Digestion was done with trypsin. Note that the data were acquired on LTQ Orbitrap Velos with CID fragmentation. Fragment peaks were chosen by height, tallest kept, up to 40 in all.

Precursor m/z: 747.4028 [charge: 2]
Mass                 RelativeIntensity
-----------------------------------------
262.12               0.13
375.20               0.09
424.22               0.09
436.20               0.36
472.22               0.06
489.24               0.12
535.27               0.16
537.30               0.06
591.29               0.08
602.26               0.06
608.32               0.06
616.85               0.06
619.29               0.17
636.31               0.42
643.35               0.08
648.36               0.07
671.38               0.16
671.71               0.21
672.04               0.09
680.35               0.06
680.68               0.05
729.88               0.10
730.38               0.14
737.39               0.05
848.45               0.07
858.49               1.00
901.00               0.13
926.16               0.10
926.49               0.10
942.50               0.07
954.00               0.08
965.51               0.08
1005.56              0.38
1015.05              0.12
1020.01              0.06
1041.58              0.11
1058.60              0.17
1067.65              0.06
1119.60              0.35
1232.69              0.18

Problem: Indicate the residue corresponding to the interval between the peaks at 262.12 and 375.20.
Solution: The residue matching the gap of 113.08 is leucine or isoleucine (L/I), residue mass 113.08.

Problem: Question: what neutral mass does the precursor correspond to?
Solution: The calculation (m/z − 1.00728) × 2 returns 1492.791 Da.

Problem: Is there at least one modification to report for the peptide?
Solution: No, none to report.

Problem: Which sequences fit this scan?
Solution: FNLNFPLLVDSSK (99%)

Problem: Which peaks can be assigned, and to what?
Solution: 262.12 is b2; 375.20 is b3; 436.20 is y4; 472.22 is b4-NH3; 489.24 is b4; 535.27 is y5; 616.85 is y11(2+); 619.29 is b5-NH3; 636.31 is b5; 648.36 is y6; 858.49 is y8; 942.50 is b8-NH3; 1005.56 is y9; 1041.58 is b9-NH3; 1058.60 is b9; 1119.60 is y10; 1232.69 is y11

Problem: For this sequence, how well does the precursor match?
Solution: The theoretical value, m/z 747.4036, yields a relative error of -1.0 ppm.

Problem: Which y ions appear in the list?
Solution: y4, y5, y6, y8, y9, y10 and y11.

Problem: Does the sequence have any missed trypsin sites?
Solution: Zero.